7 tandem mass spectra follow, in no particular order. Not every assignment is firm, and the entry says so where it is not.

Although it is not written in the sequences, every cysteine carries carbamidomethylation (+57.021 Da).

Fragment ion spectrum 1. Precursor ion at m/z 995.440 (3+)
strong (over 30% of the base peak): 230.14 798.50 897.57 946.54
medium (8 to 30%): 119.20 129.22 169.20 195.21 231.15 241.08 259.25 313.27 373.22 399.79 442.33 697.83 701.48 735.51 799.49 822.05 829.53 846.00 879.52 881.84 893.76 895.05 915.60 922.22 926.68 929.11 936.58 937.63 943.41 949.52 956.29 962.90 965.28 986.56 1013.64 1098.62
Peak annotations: -
Possible sequences: unidentified
Precursor neutral mass: 2983.298 Da

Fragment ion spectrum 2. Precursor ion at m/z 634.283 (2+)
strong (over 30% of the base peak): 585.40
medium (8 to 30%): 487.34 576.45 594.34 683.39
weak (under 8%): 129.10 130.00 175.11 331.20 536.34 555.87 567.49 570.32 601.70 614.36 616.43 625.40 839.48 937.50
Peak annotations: -
Possible sequences: none found
Precursor neutral mass: 1266.551 Da

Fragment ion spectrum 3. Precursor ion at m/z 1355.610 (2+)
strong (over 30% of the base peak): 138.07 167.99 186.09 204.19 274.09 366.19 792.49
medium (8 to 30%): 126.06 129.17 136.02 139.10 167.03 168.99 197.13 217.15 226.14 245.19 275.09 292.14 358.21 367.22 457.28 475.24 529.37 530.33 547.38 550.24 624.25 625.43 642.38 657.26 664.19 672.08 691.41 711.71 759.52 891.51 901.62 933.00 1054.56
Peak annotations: -
Possible sequences: no peptide assigned
Precursor neutral mass: 2709.205 Da

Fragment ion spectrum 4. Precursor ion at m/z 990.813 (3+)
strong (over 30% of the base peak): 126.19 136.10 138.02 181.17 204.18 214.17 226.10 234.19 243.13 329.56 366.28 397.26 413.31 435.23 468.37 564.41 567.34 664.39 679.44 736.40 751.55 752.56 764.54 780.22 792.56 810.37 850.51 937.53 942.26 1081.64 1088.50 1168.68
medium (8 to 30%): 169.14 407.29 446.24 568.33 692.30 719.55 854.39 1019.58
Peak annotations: -
Possible sequences: no peptide assigned
Precursor neutral mass: 2969.417 Da

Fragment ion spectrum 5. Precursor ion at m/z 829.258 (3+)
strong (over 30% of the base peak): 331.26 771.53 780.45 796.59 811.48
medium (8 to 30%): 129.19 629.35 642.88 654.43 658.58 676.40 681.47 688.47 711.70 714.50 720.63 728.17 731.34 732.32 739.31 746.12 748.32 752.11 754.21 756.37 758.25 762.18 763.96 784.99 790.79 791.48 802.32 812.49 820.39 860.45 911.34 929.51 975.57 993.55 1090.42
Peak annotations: -
Possible sequences: no confident match
Precursor neutral mass: 2484.752 Da

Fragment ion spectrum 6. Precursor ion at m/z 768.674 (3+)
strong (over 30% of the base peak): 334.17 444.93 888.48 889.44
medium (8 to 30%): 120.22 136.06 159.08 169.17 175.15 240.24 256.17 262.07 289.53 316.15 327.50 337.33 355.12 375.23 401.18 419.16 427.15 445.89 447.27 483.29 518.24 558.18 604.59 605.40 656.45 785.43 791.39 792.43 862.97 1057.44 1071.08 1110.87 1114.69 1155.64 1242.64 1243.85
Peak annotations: -
Possible sequences: no peptide assigned
Precursor neutral mass: 2303.000 Da

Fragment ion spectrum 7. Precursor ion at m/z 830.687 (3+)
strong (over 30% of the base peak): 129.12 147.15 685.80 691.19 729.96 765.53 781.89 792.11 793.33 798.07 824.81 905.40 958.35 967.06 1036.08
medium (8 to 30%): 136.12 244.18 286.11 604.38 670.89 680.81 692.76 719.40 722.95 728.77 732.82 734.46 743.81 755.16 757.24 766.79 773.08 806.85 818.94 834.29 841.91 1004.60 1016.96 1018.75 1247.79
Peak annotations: -
Possible sequences: not identified
Precursor neutral mass: 2489.039 Da

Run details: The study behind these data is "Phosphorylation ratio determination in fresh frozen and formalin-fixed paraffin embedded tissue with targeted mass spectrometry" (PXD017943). The biological material was derived from Homo sapiens. The instrument was Orbitrap Fusion Lumos. The fragment scans are low resolution (about ±0.5 m/z).